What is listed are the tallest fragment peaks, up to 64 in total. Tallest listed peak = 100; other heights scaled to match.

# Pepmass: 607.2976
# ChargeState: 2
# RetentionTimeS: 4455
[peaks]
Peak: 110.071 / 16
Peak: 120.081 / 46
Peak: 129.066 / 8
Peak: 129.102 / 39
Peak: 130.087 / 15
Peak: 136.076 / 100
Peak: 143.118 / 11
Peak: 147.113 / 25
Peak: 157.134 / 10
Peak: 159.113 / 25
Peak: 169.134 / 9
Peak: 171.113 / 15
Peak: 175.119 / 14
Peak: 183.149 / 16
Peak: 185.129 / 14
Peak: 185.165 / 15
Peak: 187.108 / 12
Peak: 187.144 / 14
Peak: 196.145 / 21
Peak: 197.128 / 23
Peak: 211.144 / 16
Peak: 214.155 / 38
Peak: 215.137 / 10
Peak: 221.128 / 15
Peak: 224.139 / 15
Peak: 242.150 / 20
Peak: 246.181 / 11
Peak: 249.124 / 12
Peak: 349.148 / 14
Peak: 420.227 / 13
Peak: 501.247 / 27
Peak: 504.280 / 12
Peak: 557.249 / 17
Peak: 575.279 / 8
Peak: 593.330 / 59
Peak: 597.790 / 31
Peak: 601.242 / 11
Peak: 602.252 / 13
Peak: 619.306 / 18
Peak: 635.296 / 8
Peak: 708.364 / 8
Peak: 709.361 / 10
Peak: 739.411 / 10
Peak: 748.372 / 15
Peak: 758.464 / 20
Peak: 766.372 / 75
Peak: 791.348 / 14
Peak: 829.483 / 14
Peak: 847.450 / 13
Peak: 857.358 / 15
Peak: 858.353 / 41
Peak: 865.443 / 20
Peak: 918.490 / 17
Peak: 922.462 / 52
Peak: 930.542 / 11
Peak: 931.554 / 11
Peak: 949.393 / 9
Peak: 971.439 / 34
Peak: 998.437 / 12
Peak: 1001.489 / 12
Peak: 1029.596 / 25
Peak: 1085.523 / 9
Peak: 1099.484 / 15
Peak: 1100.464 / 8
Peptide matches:
- AGYGVFDDITR (near certain)
Modified residues: none
Theoretical neutral mass: 1212.5775 Da
Precursor error: +2.6 ppm
Explained intensity: 30%
Backbone bonds with an ion: 7 of 10
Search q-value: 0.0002
Protein: Alsin (Als2, P0C5Y8)
Residues: 1155-1165
Organism: Rattus norvegicus
Observed mass: 1212.581 Da
Order not shown by the fragments: A1-G2, D8-T10
Annotation: 175.12 y1 +R, 504.28 y4 +DIT, 619.31 y5 +D, 766.37 y6 +F, 865.44 y7 +V, 922.46 y8 +G, 1085.52 y9 +Y, 129.07 b2 +AG, 349.15 b4 +YG, 748.37 y6-H2O, 120.08 imm. F, 136.08 imm. Y

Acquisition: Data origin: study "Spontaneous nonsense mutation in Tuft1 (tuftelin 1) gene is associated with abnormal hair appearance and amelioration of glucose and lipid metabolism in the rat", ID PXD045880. This one is from Rattus norvegicus. Sample details: strain: BXH6 recombinant inbred; material: liver; genotype: wild type. Protease used: trypsin. Acquisition: HCD on Orbitrap Exploris 480.